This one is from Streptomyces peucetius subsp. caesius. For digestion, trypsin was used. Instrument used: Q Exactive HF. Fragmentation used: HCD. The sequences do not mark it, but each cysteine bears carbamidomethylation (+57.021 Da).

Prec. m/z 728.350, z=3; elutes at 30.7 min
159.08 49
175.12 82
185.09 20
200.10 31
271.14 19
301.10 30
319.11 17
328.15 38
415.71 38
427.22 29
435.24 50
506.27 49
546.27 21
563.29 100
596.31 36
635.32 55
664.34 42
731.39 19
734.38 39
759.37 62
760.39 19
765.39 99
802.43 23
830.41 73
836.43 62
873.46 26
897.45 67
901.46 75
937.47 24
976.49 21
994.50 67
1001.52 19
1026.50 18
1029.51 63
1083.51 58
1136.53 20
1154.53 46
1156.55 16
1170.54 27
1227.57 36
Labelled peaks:
175.12 y_1 +R
563.29 y_5
664.34 y_6 +T
765.39 y_7 +T
836.43 y_8 +A
937.47 y_9 +T
994.50 y_10 +G
1154.53 y_11 +C
596.31 b_6
759.37 b_7 +Y
830.41 b_8 +A
415.71 b_8++
901.46 b_9 +A
1029.51 b_10 +Q
546.27 y_5-NH3
976.49 y_10-H2O
1136.53 y_11-H2O
731.39 a_7
873.46 a_9
1001.52 a_10
159.08 internal GT
200.10 internal AQ
271.14 internal AAQ
301.10 internal CGT-H2O
319.11 internal CGT
Possible identities:
#1 DGRPVAYAAQCGTATTPAGYR	99%
Mods: only the fixed ones; Chemical formula: C92H143N29O31S; Theoretical neutral mass: 2182.0226 Da; Matched intensity: 68%; Measured neutral mass: 2182.028 Da